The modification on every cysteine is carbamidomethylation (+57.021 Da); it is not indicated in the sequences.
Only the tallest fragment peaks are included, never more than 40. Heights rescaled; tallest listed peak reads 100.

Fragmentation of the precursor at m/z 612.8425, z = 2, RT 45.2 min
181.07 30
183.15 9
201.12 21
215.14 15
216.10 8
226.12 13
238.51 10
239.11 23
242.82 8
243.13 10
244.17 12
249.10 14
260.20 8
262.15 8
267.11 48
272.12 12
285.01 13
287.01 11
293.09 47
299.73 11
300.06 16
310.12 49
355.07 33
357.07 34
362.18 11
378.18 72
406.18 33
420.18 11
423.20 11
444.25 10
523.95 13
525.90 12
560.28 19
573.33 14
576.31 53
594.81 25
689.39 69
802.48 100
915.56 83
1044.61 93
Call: [+43.0058]-HEILLSQSVR
How sure: strong, 85%
Calculated monoisotopic mass: 1223.6622 Da
Mass error: +6.7 ppm
Matched intensity: 50%
Bond coverage: 5 of 9
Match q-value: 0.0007
Protein: Delta-1-pyrroline-5-carboxylate synthase (ALDH18A1, P54886)
Location: 129-138
Organism: Homo sapiens
Precursor neutral mass: 1223.670 Da
Residues whose order the peaks leave open: S6-R10
Peak annotations: 576.31 -> y5 | 689.39 -> y6 | 802.48 -> y7 | 915.56 -> y8 | 1044.61 -> y9 | 181.07 -> b1 | 310.12 -> b2 | 423.20 -> b3 | 201.12 -> internal LS | 215.14 -> internal EI-28 | 216.10 -> internal SQ | 243.13 -> internal EI

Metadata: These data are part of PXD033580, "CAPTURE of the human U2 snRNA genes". Source species: Homo sapiens. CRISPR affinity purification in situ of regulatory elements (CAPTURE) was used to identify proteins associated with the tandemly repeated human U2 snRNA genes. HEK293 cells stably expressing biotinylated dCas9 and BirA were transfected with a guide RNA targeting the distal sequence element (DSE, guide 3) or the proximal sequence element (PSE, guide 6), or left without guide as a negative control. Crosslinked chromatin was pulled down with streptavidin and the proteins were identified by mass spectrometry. Experimental condition: strain: HEK293 stably expressing dCas9BAP and BirA; material: crosslinked chromatin; treatment: no guide (dCas9 alone); extract: streptavidin pull-down of biotinylated dCas9 (CAPTURE). Protease for the digest: trypsin. The fragmentation method was HCD, and the measurements were made on Q Exactive.